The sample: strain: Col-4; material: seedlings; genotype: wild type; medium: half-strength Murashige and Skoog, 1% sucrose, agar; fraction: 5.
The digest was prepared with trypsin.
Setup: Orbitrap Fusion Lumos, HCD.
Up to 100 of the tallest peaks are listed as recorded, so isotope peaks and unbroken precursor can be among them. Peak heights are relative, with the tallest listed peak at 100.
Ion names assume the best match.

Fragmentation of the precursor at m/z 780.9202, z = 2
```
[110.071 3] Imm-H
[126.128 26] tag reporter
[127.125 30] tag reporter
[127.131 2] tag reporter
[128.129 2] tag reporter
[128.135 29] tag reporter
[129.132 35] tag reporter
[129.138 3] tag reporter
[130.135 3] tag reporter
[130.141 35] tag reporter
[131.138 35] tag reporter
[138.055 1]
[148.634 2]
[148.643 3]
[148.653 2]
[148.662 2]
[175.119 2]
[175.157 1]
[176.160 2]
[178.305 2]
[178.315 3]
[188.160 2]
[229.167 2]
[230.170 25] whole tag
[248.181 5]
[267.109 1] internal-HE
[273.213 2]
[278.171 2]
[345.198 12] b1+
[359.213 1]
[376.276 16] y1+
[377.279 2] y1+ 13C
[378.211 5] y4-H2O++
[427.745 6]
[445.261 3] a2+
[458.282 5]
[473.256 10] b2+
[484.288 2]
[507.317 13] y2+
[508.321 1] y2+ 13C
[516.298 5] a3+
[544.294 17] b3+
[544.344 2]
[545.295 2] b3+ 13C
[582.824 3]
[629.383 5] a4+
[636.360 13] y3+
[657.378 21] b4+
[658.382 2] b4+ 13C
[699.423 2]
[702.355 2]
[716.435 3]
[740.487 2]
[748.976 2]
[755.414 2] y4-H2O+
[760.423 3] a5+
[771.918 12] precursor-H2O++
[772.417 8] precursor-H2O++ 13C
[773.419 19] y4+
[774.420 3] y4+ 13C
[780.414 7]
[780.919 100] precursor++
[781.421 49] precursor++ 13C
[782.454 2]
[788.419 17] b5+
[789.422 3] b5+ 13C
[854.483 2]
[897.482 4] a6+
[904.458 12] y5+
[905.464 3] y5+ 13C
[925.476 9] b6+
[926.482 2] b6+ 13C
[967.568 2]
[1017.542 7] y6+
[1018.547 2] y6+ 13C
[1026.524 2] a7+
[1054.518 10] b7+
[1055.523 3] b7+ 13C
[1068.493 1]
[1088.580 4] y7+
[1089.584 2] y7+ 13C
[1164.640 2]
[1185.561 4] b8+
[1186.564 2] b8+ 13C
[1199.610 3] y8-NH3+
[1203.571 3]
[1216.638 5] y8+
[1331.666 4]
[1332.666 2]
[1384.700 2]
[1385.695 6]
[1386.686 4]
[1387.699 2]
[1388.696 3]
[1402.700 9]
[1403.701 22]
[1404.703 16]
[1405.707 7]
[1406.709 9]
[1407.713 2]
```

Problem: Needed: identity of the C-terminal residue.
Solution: K, lysine.

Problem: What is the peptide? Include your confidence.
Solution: [TMT6plex]-DQALMHEMK[TMT6plex] - firm

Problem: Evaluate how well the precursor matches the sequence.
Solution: We calculate m/z 780.9176, so the error is +3.4 ppm.

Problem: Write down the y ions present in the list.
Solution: y1, y2, y3, y4, y5, y6, y7 and y8.

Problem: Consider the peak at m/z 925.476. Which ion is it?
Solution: m/z 925.476: b6+, the first 6 residues (DQALMH), charge 1+.